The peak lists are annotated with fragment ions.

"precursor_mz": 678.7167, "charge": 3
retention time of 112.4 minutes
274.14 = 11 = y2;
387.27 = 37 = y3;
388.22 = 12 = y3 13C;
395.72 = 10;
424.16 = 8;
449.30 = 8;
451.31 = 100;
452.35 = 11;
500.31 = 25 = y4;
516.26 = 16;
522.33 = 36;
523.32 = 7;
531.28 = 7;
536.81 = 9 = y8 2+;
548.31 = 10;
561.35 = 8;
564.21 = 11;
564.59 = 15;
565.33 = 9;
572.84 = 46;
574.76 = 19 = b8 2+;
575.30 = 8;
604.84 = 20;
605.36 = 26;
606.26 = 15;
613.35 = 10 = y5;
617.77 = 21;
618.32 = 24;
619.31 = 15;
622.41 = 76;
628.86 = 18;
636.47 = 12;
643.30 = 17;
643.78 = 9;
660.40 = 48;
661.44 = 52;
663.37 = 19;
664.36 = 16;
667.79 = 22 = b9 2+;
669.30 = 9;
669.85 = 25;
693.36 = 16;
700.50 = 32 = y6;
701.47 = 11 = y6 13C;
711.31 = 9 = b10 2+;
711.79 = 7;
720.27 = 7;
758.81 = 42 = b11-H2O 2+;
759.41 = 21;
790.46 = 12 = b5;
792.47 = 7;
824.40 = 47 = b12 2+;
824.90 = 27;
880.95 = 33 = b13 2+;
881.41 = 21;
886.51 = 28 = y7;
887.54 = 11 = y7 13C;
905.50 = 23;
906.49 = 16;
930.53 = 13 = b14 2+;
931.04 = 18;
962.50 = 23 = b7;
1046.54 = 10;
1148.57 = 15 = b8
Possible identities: {"(+304.21)-SVDAIGDWWSLLIVR": "very strong"}
Formula: C89[13C]7H149N21[15N]2O25
Calculated monoisotopic mass: 2033.1271 Da
Share of listed intensity explained: 32%
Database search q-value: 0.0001
Protein match: Transcriptional regulator, HxlR family (KY5_7755, A0A291QMT2)
Position in protein: 17-31
Taxon: Streptomyces formicae
Order taken from the database: S1-I5, G6-D7

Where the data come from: The sample derives from Streptomyces formicae. Recorded for this sample: material: whole-cell biomass; medium: SFM agar; time: 5 days growth. Proteolysis: trypsin. The fragmentation method was CID, and the measurements were made on Orbitrap Eclipse. Fragments were measured at unit resolution, so match them within 0.5 m/z.